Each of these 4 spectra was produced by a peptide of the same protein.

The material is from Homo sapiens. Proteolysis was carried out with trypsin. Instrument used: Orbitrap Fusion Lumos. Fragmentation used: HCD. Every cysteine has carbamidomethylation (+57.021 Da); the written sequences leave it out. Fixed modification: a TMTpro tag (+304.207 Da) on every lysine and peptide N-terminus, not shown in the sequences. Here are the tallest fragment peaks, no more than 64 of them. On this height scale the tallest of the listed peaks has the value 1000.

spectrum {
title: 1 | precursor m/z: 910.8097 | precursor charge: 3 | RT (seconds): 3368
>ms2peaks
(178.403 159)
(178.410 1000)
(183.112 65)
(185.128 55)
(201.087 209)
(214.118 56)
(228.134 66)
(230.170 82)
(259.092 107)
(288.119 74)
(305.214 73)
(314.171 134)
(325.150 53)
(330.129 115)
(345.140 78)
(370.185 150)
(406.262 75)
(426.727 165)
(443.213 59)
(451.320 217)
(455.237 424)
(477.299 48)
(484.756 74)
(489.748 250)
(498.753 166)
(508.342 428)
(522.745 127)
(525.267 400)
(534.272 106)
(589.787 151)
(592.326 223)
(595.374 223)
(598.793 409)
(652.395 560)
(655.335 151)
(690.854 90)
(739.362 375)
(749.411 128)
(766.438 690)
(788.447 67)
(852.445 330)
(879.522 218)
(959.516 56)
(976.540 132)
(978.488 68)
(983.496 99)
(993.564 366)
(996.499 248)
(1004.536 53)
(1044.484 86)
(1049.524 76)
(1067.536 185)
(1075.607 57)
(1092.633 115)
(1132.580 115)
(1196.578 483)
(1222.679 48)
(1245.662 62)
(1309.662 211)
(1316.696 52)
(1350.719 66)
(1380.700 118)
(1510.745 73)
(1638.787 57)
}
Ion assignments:
| m/z | ion |
|---|---|
| 451.320 | y1 |
| 508.342 | y2 |
| 595.374 | y3 |
| 652.395 | y4 |
| 766.438 | y5 |
| 879.522 | y6 |
| 993.564 | y7 |
| 1092.633 | y8 |
| 1350.719 | y10 |
| 406.262 | b1 |
| 477.299 | b2 |
| 592.326 | b3 |
| 739.362 | b4 |
| 852.445 | b5 |
| 996.499 | b7 |
| 1067.536 | b8 |
| 1196.578 | b9 |
| 1309.662 | b10 |
| 1380.700 | b11 |
| 1638.787 | b13 |
| 749.411 | y5-NH3 |
| 976.540 | y7-NH3 |
| 1075.607 | y8-NH3 |
| 788.447 | b5-CH4SO |
| 978.488 | b7-H2O |
| 1049.524 | b8-H2O |
| 1132.580 | b9-CH4SO |
| 1245.662 | b10-CH4SO |
| 1316.696 | b11-CH4SO |
| 185.128 | int LA |
| 201.087 | int AE |
| 214.118 | int VN |
| 228.134 | int NL |
| 259.092 | int EE |
| 288.119 | int SAE |
| 314.171 | int AEL |
| 330.129 | int AEE |
| 345.140 | int GSAE |
| 443.213 | int ELAE |
| 305.214 | cleaved tag |
Putative IDs:
1) TADM(+15.99)LGSAELAEEVNLNGSGK (firm)

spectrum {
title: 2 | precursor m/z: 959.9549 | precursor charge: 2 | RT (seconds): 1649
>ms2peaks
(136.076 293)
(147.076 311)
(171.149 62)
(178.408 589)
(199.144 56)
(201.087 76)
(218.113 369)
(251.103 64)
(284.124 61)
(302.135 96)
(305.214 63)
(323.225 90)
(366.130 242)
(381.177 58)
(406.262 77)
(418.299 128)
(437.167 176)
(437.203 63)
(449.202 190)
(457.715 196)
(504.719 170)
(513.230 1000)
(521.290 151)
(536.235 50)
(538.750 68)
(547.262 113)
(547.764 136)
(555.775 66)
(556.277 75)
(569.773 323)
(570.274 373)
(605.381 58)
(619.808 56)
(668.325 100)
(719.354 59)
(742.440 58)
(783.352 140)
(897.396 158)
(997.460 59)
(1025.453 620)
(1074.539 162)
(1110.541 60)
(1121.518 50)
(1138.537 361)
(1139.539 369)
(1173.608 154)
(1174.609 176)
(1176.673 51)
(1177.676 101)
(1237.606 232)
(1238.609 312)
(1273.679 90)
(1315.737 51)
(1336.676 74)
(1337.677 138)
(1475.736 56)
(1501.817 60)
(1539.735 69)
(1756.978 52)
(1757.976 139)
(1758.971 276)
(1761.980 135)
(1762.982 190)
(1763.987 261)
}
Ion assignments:
| m/z | ion |
|---|---|
| 147.076 | y1 |
| 218.113 | y2 |
| 381.177 | y3 |
| 406.262 | b1 |
| 521.290 | b2 |
| 668.325 | b3 |
| 783.352 | b4 |
| 897.396 | b5 |
| 1025.453 | b6 |
| 1138.537 | b7 |
| 1237.606 | b8 |
| 1336.676 | b9 |
| 201.087 | y2-NH3 |
| 719.354 | b4-CH4SO |
| 1074.539 | b7-CH4SO |
| 1121.518 | b7-NH3 |
| 1173.608 | b8-CH4SO |
| 997.460 | a6 |
| 1110.541 | a7 |
| 284.124 | int VSD-H2O |
| 302.135 | int VSD |
| 366.130 | int SDY |
| 437.167 | int SDYA |
| 136.076 | imm. Y |
| 305.214 | cleaved tag |
| 1139.539 | b7 iso1 |
| 1174.609 | b8-CH4SO iso1 |
| 1238.609 | b8 iso1 |
Putative IDs:
1) TDM(+15.99)DNQIVVSDYAQ (firm)

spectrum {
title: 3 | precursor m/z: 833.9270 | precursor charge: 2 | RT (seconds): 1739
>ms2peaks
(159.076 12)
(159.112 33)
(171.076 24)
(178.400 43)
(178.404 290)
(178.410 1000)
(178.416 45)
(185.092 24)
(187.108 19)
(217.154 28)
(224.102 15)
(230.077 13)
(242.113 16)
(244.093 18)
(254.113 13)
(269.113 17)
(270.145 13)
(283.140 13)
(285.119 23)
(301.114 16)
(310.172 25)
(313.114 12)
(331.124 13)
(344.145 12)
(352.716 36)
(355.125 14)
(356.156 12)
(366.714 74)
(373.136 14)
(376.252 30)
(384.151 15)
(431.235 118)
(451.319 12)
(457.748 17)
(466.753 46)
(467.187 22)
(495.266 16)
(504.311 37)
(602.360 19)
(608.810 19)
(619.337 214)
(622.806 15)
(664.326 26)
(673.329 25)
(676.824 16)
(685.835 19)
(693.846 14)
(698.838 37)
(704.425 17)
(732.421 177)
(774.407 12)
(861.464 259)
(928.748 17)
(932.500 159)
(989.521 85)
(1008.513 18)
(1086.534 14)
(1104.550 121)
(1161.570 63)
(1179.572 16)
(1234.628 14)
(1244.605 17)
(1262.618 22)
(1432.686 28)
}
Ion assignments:
| m/z | ion |
|---|---|
| 217.154 | y2 |
| 376.252 | b1 |
| 504.311 | b2 |
| 619.337 | b3 |
| 732.421 | b4 |
| 861.464 | b5 |
| 932.500 | b6 |
| 989.521 | b7 |
| 1104.550 | b8 |
| 1161.570 | b9 |
| 1262.618 | b10 |
| 1086.534 | b8-H2O |
| 1244.605 | b10-H2O |
| 1432.686 | b12-H2O |
| 704.425 | a4 |
| 1234.628 | a10 |
| 230.077 | int GDG |
| 244.093 | int AGD |
| 301.114 | int AGDG |
| 331.124 | int GDGT |
| 373.136 | int EAGD |
Putative IDs:
1) AQDIEAGDGTTSVV (firm)

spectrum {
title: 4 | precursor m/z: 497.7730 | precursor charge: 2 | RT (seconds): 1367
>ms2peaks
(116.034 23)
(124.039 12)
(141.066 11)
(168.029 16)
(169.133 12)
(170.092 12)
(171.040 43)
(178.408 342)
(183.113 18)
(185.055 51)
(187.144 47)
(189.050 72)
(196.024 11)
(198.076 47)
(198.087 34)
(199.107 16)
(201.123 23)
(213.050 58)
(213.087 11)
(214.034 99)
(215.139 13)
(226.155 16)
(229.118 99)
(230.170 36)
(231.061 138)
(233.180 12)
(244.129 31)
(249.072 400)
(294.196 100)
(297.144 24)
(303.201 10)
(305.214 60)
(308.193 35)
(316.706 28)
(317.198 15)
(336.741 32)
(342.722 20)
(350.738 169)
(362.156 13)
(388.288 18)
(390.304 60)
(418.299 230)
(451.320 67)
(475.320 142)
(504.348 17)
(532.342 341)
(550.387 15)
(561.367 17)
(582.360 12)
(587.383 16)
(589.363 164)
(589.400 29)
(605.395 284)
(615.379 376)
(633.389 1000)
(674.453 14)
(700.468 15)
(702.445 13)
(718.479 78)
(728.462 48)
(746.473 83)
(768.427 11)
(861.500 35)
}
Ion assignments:
| m/z | ion |
|---|---|
| 249.072 | y2 |
| 362.156 | y3 |
| 418.299 | b1 |
| 475.320 | b2 |
| 532.342 | b3 |
| 633.389 | b4 |
| 746.473 | b5 |
| 861.500 | b6 |
| 116.034 | y1-H2O |
| 231.061 | y2-H2O |
| 615.379 | b4-H2O |
| 728.462 | b5-H2O |
| 390.304 | a1 |
| 504.348 | a3 |
| 605.395 | a4 |
| 718.479 | a5 |
| 187.144 | int TI-CO |
| 201.123 | int ID-CO |
| 215.139 | int TI |
| 229.118 | int ID |
| 305.214 | cleaved tag |
Putative IDs:
1) LGGTIDD (firm)

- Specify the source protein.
  T-complex protein 1 subunit delta (CCT4, P50991).

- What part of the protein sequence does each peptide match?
  AQDIEAGDGTTSVV (97-110), LGGTIDD (214-220), TDMDNQIVVSDYAQ (258-271), TADMLGSAELAEEVNLNGSGK (352-372).

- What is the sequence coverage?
  They cover 56 of 539 residues (10%).